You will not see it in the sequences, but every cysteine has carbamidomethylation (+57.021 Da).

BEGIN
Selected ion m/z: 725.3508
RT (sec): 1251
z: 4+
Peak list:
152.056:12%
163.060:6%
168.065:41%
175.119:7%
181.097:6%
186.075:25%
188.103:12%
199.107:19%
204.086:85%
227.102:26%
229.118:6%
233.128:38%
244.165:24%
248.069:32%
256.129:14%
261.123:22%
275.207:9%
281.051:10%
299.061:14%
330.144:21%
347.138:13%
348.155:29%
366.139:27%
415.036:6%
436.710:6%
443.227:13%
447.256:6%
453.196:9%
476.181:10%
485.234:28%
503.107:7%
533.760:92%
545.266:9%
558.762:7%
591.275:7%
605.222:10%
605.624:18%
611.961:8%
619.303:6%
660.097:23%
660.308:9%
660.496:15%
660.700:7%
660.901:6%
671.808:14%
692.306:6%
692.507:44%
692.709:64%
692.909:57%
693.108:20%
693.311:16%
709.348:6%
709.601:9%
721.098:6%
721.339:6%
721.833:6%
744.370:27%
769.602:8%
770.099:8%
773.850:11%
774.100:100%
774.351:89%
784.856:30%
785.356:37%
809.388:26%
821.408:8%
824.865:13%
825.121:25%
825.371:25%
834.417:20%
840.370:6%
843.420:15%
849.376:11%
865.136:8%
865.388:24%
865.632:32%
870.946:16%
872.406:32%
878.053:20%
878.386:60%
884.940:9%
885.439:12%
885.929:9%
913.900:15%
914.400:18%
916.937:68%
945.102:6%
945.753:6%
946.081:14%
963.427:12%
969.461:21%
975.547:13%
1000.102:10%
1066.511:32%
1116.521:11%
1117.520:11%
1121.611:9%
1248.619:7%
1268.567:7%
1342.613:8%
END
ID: SPRPQQDPARPQEPTM[+15.9949]PPPETPSEGR (fairly high, 90%)
Modifications: oxidation on M16; Molecular formula: C121H192N38O43S; Calculated mass: 2897.3726 Da; Error: +0.5 ppm; Explained intensity: 20%; Bonds covered: 9 of 25; Residues the ladder does not order: S1-D7, P8-E13, P14-T15, P19-T21, P22-S23, E24-G25
Peak identities:
175.119 y1
181.097 y3²⁺
545.266 y5
872.406 y8
436.710 y8²⁺
969.461 y9
485.234 y9²⁺
1066.511 y10
533.760 y10²⁺
809.388 b7
744.370 b13²⁺
843.420 b15²⁺
916.937 b16²⁺
834.417 b15-H2O²⁺
709.348 parent-CH4SO⁴⁺
721.098 parent-NH3⁴⁺
709.601 parent-CH4SO⁴⁺+i
Likely also present: SCVEEPEPEPEAAEGDGDKK (3+), giving b2 248.069, y2 275.207, b3 347.138, y4 447.256, b4 476.181, b5 605.222, y6 619.303, y11 1116.521, y13 1342.613

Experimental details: Proteins were digested with trypsin. Fragmentation used: HCD.